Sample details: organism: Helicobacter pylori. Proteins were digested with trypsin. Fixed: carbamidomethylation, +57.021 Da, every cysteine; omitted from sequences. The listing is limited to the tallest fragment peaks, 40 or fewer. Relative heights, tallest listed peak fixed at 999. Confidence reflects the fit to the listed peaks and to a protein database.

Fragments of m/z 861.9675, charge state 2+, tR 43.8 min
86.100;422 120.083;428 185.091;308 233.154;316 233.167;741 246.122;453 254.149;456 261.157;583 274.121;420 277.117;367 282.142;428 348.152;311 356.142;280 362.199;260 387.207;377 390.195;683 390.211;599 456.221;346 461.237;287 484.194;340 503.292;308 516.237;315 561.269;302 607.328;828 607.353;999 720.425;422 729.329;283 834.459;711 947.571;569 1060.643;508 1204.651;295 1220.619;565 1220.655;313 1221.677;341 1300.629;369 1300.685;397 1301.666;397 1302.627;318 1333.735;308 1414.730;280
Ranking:
#1 LFEICLLNLPSYIK	confident, 99%
Modified residues: only the fixed ones
Elemental formula: C82H131N17O21S
Backbone bonds with an ion: 9 of 13
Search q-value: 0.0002
Annotated peaks: 120.08 is imm. F, 185.09 is int. PS, 233.17 is a2, 261.16 is b2, 274.12 is int. IC, 277.12 is int. FE, 348.15 is int. PSY, 362.20 is a3, 390.20 is b3, 461.24 is int. LPSY, 503.29 is b4, 607.35 is y5, 720.43 is y6, 834.46 is y7, 947.57 is y8, 1060.64 is y9, 1220.66 is y10, 1300.69 is b11, 1333.74 is y11